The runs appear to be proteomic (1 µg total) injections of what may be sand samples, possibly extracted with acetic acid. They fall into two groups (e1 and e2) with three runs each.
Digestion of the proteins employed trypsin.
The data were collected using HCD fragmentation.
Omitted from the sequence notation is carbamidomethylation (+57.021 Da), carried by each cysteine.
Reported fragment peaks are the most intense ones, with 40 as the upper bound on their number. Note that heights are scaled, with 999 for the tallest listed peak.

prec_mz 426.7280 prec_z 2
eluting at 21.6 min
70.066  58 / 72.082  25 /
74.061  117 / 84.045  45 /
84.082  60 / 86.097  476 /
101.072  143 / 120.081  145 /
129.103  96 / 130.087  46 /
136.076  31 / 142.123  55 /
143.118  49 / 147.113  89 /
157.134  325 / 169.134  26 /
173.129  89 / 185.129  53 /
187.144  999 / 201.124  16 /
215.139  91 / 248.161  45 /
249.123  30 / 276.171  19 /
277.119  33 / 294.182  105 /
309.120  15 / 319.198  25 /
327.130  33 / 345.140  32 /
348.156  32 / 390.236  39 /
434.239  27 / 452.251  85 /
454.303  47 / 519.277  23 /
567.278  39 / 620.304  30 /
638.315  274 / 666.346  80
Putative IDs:
1. TIADGTFK	50%
2. TLADGTFK	50%
The I/L forms fit the peaks equally well.
Neutral mass: 851.441 Da
What each peak is (top candidate):
a1	74.061
imm K-NH3	84.082
imm L/I	86.097
imm F	120.081
y1-H2O	129.103
y1-NH3	130.087
y1	147.113
int(IA-CO)	157.134
int(IA)	185.129
a2	187.144
b2	215.139
int(TF)	249.123
y2-H2O	276.171
y2	294.182
int(ADGT)	345.140
y4-H2O	434.239
y4	452.251
y5	567.278
y6-H2O	620.304
y6	638.315